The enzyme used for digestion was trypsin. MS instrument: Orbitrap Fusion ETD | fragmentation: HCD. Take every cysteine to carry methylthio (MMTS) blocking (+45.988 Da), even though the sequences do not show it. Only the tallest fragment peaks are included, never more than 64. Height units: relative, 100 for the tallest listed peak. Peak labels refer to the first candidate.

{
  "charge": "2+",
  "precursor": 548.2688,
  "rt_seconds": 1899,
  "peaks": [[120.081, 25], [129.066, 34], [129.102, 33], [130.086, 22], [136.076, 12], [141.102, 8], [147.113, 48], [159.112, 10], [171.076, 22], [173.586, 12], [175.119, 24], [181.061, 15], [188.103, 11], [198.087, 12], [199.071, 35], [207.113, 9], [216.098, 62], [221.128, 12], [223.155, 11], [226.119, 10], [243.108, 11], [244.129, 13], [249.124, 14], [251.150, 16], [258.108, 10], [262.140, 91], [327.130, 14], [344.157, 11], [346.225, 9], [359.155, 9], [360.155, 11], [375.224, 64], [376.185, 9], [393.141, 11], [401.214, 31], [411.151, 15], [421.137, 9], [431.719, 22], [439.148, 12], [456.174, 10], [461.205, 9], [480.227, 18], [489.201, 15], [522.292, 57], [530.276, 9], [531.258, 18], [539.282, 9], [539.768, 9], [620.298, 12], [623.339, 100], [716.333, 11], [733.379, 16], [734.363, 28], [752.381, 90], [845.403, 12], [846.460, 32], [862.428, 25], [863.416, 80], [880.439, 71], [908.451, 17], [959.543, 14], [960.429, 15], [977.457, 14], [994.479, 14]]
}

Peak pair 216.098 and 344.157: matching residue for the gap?
The gap equals 128.059 and corresponds to glutamine (Q), which has a residue mass of 128.059.

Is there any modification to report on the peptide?
No modification to report.

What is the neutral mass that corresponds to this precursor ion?
That works out to 1094.523 Da: (m/z − 1.00728) × 2.

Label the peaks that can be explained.
120.081 -> F immonium; 129.102 -> y1-H2O; 130.086 -> y1-NH3; 147.113 -> y1; 188.103 -> a2; 198.087 -> b2-H2O; 199.071 -> b2-NH3; 216.098 -> b2; 221.128 -> int(TF-CO); 243.108 -> int(NQ); 244.129 -> y2-H2O; 249.124 -> int(TF); 258.108 -> int(QE); 262.140 -> y2; 327.130 -> b3-NH3; 344.157 -> b3; 359.155 -> int(QET); 375.224 -> y3; 376.185 -> int(FLD); 431.719 -> y7-H2O 2+; 456.174 -> b4-NH3; 522.292 -> y4; 623.339 -> y5; 752.381 -> y6; 862.428 -> y7-H2O; 863.416 -> y7-NH3; 880.439 -> y7; 977.457 -> y8-NH3; 994.479 -> y8

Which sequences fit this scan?
- TNQETFLDK (prob. 0.99)

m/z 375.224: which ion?
mz=375.224; ion=y3; description=the last 3 residues (LDK), charge 1+